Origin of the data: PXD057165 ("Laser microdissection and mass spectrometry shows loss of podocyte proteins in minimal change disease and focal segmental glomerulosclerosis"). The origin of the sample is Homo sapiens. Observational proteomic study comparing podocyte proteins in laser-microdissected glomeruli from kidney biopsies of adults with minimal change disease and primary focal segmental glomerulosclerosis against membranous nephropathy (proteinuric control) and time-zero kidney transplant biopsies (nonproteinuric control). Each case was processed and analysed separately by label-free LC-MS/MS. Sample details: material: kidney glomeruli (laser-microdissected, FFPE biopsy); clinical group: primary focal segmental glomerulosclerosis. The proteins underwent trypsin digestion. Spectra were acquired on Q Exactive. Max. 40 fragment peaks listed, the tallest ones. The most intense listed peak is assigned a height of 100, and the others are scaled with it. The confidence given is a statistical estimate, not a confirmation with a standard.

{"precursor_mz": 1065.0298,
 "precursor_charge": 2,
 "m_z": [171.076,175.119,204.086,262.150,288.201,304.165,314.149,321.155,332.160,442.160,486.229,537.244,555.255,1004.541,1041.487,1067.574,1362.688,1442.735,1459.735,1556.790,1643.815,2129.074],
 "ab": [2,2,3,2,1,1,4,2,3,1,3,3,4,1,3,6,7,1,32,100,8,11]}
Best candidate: [Delta:H(2)C(2)]-AGSPFSPPPSSSSLTGEAAISR
Probability: 30%
Other contenders: none in contention
Precursor neutral mass: 2128.045 Da
Fragment ions: 175.119 y1, 262.150 y2, 314.149 int SPF-H2O, 321.155 b4-H2O, 332.160 int SPF, 486.229 b5, 555.255 b6-H2O, 1004.541 y10, 1362.688 y14, 1459.735 y15, 1556.790 y16, 1643.815 y17